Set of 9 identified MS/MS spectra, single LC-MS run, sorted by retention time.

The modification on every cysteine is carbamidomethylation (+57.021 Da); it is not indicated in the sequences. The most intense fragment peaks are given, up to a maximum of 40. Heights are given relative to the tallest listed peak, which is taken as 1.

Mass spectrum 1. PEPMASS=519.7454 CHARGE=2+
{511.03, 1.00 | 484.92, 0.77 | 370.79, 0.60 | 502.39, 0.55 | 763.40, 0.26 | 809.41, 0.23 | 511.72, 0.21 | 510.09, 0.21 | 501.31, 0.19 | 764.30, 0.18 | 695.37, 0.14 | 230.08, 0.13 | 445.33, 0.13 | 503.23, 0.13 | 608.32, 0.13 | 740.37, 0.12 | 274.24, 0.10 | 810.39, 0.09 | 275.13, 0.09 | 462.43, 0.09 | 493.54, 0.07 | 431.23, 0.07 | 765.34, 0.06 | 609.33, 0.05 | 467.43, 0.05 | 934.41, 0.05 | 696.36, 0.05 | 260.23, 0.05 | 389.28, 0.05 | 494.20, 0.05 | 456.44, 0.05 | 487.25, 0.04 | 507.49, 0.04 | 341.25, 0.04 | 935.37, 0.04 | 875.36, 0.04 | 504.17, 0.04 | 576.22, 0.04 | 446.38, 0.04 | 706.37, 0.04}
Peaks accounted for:
260.23	y2 +IK
445.33	y4 +GQ
608.32	y5 +Y
695.37	y6 +S
809.41	y7 +N
230.08	b2 +ND
431.23	b4 +NS
576.22	b5-H2O
875.36	b8-NH3
511.03	prec-H2O^2
511.72	prec-NH3^2
446.38	y4 isotope
609.33	y5 isotope
696.36	y6 isotope
810.39	y7 isotope
Peptide matches:
1. NDNSYGQIK, probability 99%
Explained intensity: 38%

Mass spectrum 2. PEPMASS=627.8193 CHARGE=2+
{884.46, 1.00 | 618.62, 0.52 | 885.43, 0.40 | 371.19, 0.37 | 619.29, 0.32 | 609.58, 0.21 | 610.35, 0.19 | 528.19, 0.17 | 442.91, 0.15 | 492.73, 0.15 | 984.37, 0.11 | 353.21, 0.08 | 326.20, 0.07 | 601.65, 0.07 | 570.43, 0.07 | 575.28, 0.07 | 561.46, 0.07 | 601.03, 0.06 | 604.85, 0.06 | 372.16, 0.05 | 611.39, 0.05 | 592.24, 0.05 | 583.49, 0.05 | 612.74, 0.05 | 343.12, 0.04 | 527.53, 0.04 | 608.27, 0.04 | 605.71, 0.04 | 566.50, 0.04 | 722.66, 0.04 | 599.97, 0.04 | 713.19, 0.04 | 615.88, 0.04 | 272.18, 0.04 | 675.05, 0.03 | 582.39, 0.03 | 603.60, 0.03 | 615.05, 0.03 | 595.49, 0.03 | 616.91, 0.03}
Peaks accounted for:
884.46	y9
442.91	y9^2
570.43	y12^2 +PGT
371.19	b4
582.39	b7 +PGG
353.21	b4-H2O
343.12	a4
618.62	prec-H2O^2
372.16	b4 isotope
885.43	y9 isotope
Peptide matches:
1. DPGTPGGAVQEVK, probability 90%
Explained intensity: 55%

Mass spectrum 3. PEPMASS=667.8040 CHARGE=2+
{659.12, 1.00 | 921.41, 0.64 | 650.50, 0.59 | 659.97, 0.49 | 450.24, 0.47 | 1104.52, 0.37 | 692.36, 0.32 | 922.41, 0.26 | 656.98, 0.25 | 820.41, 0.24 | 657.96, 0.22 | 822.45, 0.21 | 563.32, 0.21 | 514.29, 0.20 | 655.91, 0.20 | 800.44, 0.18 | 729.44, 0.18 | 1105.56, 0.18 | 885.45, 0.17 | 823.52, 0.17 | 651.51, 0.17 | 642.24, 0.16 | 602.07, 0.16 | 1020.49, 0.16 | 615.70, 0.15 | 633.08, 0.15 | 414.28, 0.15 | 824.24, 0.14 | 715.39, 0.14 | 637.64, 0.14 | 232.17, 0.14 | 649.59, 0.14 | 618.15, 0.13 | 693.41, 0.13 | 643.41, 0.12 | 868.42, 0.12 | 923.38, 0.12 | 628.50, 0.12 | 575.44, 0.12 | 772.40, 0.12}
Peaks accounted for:
450.24	y3 +CDR
563.32	y4 +I
692.36	y5 +E
820.41	y6 +Q
921.41	y7 +T
1020.49	y8 +V
575.44	y9^2 +E
414.28	b4
772.40	b7 +TQE
885.45	b8 +I
868.42	b8-NH3
659.12	prec-H2O^2
693.41	y5 isotope
922.41	y7 isotope
Peptide matches:
1. ANEVTQEICDR, probability 99%
Explained intensity: 44%

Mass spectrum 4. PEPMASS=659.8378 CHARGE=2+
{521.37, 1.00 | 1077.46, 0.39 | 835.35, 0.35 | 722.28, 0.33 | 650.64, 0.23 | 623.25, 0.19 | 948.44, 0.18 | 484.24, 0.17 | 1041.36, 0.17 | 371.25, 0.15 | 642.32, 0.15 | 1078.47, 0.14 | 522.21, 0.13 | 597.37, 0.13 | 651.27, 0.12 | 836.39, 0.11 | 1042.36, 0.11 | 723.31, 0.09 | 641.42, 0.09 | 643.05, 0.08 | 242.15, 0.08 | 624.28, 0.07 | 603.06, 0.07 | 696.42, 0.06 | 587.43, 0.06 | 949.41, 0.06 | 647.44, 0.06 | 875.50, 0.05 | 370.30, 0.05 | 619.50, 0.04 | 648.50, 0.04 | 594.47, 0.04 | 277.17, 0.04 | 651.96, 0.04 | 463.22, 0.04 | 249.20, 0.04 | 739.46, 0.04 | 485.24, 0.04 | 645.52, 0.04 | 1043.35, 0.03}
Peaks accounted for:
463.22	y5
623.25	y6 +C
722.28	y7 +V
835.35	y8 +I
948.44	y9 +I
1077.46	y10 +E
242.15	b2 +IQ
371.25	b3 +E
484.24	b4 +I
597.37	b5 +I
696.42	b6 +V
650.64	prec-H2O^2
485.24	b4 isotope
624.28	y6 isotope
723.31	y7 isotope
836.39	y8 isotope
949.41	y9 isotope
1078.47	y10 isotope
Peptide matches:
1. IQEIIVCDGGSK, probability 99%
Explained intensity: 53%

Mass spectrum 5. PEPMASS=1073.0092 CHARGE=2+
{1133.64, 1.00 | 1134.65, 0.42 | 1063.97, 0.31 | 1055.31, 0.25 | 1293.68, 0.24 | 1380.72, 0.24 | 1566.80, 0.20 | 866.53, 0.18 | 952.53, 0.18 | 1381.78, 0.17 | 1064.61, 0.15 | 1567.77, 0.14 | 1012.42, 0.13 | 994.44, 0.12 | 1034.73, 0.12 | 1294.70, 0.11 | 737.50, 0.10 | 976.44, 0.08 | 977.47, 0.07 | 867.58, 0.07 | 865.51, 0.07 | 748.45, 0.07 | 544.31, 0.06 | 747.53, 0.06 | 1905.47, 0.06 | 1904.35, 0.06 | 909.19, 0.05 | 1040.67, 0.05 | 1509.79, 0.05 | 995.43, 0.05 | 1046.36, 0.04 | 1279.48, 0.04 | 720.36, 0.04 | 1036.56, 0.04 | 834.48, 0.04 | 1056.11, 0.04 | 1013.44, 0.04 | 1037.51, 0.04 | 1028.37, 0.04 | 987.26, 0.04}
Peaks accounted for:
737.50	y6
866.53	y7 +E
1036.56	y9 +GL
1133.64	y10 +P
1293.68	y11 +C
1380.72	y12 +S
1509.79	y13 +E
1566.80	y14 +G
865.51	y15^2 +Y
909.19	y16^2 +S
952.53	y17^2 +S
1012.42	b9
1279.48	b12 +PGL
720.36	y6-NH3
748.45	b7-NH3
834.48	b8-H2O
994.44	b9-H2O
1063.97	prec-H2O^2
867.58	y7 isotope
1013.44	b9 isotope
1134.65	y10 isotope
1294.70	y11 isotope
1381.78	y12 isotope
1567.77	y14 isotope
Peptide matches:
1. QISSYGESCPGLEQYSIVK, probability 99%
Explained intensity: 77%

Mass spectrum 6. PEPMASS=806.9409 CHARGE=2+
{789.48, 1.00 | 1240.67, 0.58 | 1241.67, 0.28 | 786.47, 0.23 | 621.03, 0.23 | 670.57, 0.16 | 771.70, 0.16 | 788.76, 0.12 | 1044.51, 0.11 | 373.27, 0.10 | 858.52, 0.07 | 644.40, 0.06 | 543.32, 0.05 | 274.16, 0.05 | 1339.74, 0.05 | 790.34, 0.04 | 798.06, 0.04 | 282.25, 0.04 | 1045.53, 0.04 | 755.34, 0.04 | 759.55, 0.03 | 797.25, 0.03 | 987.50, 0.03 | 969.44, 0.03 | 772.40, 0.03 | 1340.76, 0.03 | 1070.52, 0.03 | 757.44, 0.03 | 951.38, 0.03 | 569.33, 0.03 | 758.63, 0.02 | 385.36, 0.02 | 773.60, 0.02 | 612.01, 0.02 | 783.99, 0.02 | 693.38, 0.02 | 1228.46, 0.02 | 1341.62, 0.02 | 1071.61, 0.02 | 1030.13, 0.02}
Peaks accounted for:
385.36	y3 +LPR
543.32	y5 +GT
644.40	y6 +T
757.44	y7 +I
858.52	y8 +T
987.50	y9 +E
1044.51	y10 +G
1240.67	y12 +PV
621.03	y12^2
1339.74	y13 +V
670.57	y13^2
274.16	b2 +LC
373.27	b3 +V
569.33	b5 +PV
755.34	b7 +GE
969.44	b9 +TI
1070.52	b10 +T
1228.46	b12 +GT
951.38	b9-H2O
798.06	prec-H2O^2
1045.53	y10 isotope
1071.61	b10 isotope
1241.67	y12 isotope
1340.76	y13 isotope
Peptide matches:
1. LCVPVGETITGTLPR, probability 99%
Explained intensity: 54%

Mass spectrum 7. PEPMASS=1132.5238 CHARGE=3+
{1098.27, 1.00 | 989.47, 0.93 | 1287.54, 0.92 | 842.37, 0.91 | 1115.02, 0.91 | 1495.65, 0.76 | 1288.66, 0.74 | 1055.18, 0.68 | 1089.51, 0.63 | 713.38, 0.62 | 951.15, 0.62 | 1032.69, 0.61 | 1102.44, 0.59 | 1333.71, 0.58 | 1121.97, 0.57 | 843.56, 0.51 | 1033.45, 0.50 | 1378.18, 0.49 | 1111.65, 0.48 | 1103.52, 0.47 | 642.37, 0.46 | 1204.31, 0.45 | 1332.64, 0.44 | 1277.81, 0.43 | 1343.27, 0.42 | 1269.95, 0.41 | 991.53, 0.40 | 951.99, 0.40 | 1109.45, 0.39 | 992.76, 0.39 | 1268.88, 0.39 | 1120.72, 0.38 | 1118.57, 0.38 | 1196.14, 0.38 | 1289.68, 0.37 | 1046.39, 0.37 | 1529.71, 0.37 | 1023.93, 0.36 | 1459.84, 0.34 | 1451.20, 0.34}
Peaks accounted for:
642.37	y5
713.38	y6 +A
842.37	y7 +E
989.47	y8 +F
1102.44	y9 +L
1287.54	y11 +GQ
1529.71	y13 +NQ
951.15	y18^2
1032.69	y19^2 +Y
1118.57	b9
1332.64	b11 +TL
1055.18	b19^2
1204.31	b22^2 +GQL
1277.81	b23^2 +F
1495.65	b12 or y27^2
843.56	y7 isotope
1103.52	y9 isotope
1288.66	y11 isotope
Peptide matches:
1. YENKPNICVTLYGDGAANQGQLFEAYNM(ox)AK, probability 90%
Explained intensity: 51%

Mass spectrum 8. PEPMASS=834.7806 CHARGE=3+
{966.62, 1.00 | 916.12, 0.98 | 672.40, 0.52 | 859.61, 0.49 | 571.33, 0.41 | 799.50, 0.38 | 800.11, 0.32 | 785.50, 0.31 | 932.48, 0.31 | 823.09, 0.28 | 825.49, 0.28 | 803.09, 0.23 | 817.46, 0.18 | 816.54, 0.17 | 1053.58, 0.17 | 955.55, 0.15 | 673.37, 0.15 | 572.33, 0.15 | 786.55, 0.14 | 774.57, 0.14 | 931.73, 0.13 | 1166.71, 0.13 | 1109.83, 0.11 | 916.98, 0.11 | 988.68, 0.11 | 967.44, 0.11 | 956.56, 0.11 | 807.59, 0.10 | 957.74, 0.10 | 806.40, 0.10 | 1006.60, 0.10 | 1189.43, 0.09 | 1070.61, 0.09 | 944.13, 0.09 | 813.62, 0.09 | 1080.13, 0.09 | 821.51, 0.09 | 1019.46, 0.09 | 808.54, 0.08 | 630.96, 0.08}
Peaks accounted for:
571.33	y5
672.40	y6 +T
785.50	y7 +I
955.55	y9 +GL
806.40	b7
1019.46	b9 +NV
1189.43	b11 +AV
630.96	b12^2 +A
774.57	b15^2 +TDA
803.09	b16^2 +G
859.61	b17^2 +L
916.12	b18^2 +I
966.62	b19^2 +T
572.33	y5 isotope
673.37	y6 isotope
786.55	y7 isotope
956.56	y9 isotope
Peptide matches:
1. QYNSVDVNVAVATDAGLITPIVSR, probability 90%
Explained intensity: 59%

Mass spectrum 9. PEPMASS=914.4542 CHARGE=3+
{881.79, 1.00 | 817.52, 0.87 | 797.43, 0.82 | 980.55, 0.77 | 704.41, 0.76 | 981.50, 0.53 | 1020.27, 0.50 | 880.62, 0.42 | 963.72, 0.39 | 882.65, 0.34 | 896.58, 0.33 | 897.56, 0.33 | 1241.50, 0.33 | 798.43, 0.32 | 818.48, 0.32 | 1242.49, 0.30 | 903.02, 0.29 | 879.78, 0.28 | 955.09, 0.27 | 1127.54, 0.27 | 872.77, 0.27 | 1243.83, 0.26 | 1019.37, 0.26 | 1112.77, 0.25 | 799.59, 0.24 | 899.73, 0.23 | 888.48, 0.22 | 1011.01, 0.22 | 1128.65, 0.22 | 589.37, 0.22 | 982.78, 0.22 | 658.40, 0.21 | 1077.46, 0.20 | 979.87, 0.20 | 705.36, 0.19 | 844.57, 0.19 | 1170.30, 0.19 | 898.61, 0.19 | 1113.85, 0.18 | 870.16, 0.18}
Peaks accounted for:
589.37	y5
704.41	y6 +D
817.52	y7 +I
980.55	y8 +Y
1127.54	y9 +F
1241.50	y10 +N
658.40	b6
881.79	b15^2
1077.46	b18^2 +YID
1112.77	b19^2 +A
1170.30	b20^2 +D
705.36	y6 isotope
818.48	y7 isotope
981.50	y8 isotope
1128.65	y9 isotope
1242.49	y10 isotope
Peptide matches:
1. GELMNIKPFEDLLNFYIDADDLR, probability 90%
Explained intensity: 48%

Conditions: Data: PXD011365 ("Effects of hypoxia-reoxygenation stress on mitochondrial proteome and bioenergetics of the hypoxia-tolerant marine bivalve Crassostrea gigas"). The origin of the sample is Magallana gigas. The sample: material: gill mitochondria; extract: phosphoprotein-enriched mitochondrial proteins. Digestion was done with trypsin. The spectra were recorded with CID fragmentation. Fragments were measured at unit resolution, so match them within 0.5 m/z.